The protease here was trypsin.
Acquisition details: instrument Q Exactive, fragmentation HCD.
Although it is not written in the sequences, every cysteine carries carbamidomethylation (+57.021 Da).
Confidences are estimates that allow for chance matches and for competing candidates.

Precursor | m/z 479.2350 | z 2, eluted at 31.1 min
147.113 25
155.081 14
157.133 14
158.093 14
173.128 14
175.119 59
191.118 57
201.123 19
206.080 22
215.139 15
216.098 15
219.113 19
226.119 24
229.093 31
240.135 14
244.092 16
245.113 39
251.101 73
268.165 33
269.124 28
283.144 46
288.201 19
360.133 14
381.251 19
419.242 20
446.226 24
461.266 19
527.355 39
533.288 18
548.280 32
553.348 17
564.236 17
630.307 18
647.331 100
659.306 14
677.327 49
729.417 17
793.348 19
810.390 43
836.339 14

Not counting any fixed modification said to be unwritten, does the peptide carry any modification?
The answer is no.

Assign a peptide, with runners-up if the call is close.
FYNNMLR
Conf.: very high, 99%

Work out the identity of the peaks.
{"y1-NH3": 158.09, "y1": 175.12, "a2": 283.14, "y2": 288.20, "internal-NNM": 360.13, "y3": 419.24, "y4": 533.29, "y5-NH3": 630.31, "y5": 647.33, "y6": 810.39}

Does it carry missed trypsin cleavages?
Missed cleavages: none.

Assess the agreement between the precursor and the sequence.
The deviation from the calculated m/z of 479.2342 is +1.7 ppm.